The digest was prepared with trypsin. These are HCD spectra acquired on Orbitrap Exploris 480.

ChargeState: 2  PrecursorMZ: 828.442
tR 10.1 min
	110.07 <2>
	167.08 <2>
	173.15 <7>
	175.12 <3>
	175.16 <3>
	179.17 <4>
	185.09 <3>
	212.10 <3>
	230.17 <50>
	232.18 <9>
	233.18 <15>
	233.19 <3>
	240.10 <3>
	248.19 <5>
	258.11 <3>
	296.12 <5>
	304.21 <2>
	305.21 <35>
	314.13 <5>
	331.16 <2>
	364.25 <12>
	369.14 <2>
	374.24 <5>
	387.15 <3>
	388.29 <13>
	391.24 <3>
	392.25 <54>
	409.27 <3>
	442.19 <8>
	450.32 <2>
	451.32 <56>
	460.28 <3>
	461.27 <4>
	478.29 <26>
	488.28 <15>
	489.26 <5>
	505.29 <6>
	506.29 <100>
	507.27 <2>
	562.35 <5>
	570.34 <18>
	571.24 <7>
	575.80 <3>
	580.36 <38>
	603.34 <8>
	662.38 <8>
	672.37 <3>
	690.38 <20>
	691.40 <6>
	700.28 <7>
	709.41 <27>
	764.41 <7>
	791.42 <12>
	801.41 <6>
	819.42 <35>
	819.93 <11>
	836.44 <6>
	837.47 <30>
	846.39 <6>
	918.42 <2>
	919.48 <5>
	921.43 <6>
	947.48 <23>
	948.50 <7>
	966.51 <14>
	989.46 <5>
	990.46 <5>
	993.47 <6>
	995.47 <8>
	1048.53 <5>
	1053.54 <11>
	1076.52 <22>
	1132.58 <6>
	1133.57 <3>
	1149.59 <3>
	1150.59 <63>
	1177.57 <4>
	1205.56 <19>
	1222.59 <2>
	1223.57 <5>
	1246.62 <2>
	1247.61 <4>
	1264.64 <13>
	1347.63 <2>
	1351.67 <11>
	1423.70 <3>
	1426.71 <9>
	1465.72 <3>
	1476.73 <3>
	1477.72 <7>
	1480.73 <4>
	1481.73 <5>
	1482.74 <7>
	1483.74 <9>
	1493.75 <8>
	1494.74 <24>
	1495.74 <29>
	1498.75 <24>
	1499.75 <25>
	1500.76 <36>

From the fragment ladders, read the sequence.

Neutral mass 1654.869 Da (precursor m/z 828.442, 2+).

y series, read from the C-terminus, beginning at water plus a proton (19.018):
y1 451.32: +432.30 = K(+304.21)
y2 580.36: +129.04 = E
y3 709.41: +129.05 = E
y4 837.47: +128.06 = Q
y5 966.51: +129.04 = E
y6 1053.54: +87.03 = S
y7 1150.59: +97.05 = P
y8 1264.64: +114.05 = N
The whole peptide (MH+) lies 391.24 above the last y ion, matching S with the terminal +304.21

b series, N-terminal end first, starting from the mass of a proton (1.007):
b1 392.25: +391.24 = S with the terminal +304.21
b2 506.29: +114.04 = N
b3 603.34: +97.05 = P
b4 690.38: +87.04 = S
b5 819.42: +129.04 = E
b6 947.48: +128.06 = Q
b7 1076.52: +129.04 = E
b8 1205.56: +129.04 = E
From the final b ion to the full peptide (MH+, water subtracted): 432.31 = K(+304.21)

The peptide in the match is [+304.2071]-SNPSEQEEK[+304.2071], at 1654.866 Da by calculation.

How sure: 99%
Identified fragments: [(451.32, "y1"), (580.36, "y2"), (709.41, "y3"), (837.47, "y4"), (966.51, "y5"), (1053.54, "y6"), (1150.59, "y7"), (575.80, "y7²⁺"), (1264.64, "y8"), (392.25, "b1"), (506.29, "b2"), (603.34, "b3"), (690.38, "b4"), (819.42, "b5"), (947.48, "b6"), (1076.52, "b7"), (1205.56, "b8"), (562.35, "y2-H2O"), (691.40, "y3-H2O"), (948.50, "y5-H2O"), (1132.58, "y7-H2O"), (1133.57, "y7-NH3"), (1246.62, "y8-H2O"), (1247.61, "y8-NH3"), (488.28, "b2-H2O"), (489.26, "b2-NH3"), (672.37, "b4-H2O"), (801.41, "b5-H2O"), (364.25, "a1"), (478.29, "a2"), (662.38, "a4"), (791.42, "a5"), (919.48, "a6"), (1048.53, "a7"), (1177.57, "a8"), (819.93, "precursor-NH3²⁺"), (167.08, "int PS-H2O"), (185.09, "int PS"), (212.10, "int NP"), (240.10, "int EQ-H2O"), (258.11, "int EQ"), (296.12, "int PSE-H2O"), (314.13, "int PSE"), (369.14, "int EQE-H2O"), (387.15, "int EQE"), (442.19, "int PSEQ"), (571.24, "int PSEQE"), (700.28, "int PSEQEE"), (305.21, "cleaved tag")]